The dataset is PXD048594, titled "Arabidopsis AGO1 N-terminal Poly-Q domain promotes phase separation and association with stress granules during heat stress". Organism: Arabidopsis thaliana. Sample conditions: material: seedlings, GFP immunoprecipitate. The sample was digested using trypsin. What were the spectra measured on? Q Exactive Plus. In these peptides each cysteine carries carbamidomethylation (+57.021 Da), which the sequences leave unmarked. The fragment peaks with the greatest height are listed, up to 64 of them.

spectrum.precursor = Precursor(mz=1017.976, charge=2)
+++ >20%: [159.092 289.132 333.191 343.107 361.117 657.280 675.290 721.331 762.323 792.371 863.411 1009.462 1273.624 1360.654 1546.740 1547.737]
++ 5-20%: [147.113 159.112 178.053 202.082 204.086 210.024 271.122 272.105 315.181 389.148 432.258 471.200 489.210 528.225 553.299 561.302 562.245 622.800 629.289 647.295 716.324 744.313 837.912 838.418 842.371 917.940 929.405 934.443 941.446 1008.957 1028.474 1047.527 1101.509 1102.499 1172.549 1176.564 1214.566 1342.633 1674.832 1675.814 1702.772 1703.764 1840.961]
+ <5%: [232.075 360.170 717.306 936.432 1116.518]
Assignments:
147.11  y(1) +K
333.19  y(2) +W
432.26  y(3) +V
561.30  y(4) +E
721.33  y(5) +C
792.37  y(6) +A
863.41  y(7) +A
934.44  y(8) +A
1047.53  y(9) +L
1176.56  y(10) +E
1273.62  y(11) +P
1360.65  y(12) +S
1546.74  y(13) +W
1674.83  y(14) +K
837.91  y(14) 2+
917.94  y(15) 2+ +C
361.12  b(3) +EAC
489.21  b(4) +K
675.29  b(5) +W
762.32  b(6) +S
1101.51  b(9) +PEL
1172.55  b(10) +A
1702.77  b(15)
315.18  y(2)-H2O
1342.63  y(12)-H2O
343.11  b(3)-H2O
471.20  b(4)-H2O
657.28  b(5)-H2O
744.31  b(6)-H2O
647.30  a(5)
1008.96  p-H2O 2+
1009.46  p-NH3 2+
232.08  AC internal
289.13  CK internal
360.17  ACK internal
389.15  CEV internal
553.30  PELAAA internal
562.25  CKWS internal
159.09  W immonium
838.42  y(14) 2+ M+1
1547.74  y(13) M+1
1703.76  b(15) M+1
Match: EACKWSPELAAACEVWK
ID confidence: 99%
Calculated mass: 2033.9339 Da
Cleavages seen: 15 of 16
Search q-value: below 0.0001
Source protein: Ribulose bisphosphate carboxylase large chain (rbcL, O03042)
Protein's organism: Arabidopsis thaliana
Residues whose order the peaks leave open: E1-A2